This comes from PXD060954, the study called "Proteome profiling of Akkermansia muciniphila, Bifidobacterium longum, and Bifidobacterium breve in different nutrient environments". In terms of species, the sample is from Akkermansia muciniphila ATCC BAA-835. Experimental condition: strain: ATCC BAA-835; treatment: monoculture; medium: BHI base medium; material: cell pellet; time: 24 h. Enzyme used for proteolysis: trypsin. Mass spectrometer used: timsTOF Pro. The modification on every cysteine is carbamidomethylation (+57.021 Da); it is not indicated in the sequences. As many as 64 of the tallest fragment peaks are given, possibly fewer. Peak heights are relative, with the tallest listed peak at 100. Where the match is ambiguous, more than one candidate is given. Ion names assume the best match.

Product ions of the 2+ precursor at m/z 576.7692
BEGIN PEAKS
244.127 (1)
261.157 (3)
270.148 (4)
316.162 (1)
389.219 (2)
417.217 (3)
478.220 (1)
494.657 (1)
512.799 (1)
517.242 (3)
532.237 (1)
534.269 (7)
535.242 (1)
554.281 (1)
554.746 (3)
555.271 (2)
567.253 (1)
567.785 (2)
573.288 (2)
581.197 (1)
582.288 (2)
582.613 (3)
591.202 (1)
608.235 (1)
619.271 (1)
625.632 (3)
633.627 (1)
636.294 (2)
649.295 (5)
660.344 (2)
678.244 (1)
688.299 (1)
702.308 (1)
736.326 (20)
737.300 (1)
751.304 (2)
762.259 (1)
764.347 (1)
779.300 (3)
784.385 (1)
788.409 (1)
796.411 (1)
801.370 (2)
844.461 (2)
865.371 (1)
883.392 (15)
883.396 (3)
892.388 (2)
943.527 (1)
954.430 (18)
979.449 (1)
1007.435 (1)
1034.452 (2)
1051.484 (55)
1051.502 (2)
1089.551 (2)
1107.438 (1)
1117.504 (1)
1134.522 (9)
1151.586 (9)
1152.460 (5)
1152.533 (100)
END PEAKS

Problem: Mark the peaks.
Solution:
ion	m/z
y2 +NK	261.157
y4 +CI	534.269
y5 +D	649.295
y6 +S	736.326
y7 +F	883.396
y8 +A	954.430
y9 +P	1051.484
b3 +TPA	270.148
b4 +F	417.217
b6 +SD	619.271
b7 +C	779.300
b8 +I	892.388
y2-NH3	244.127
y4-NH3	517.242
y9-NH3	1034.452
a4	389.219
a7	751.304
precursor	1152.533

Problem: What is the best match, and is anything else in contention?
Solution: TPAFSDCINK, 99%

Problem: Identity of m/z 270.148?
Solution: What appears at m/z 270.148 is b3, namely the first 3 residues (TPA), charge 1+.

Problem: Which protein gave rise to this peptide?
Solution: Formate--tetrahydrofolate ligase (fhs, B2UN63), residues 20 to 29.

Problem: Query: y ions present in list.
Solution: y2, y4, y5, y6, y7, y8 and y9.

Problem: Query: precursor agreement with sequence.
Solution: The calculated m/z is 576.7713, so the error is -3.7 ppm.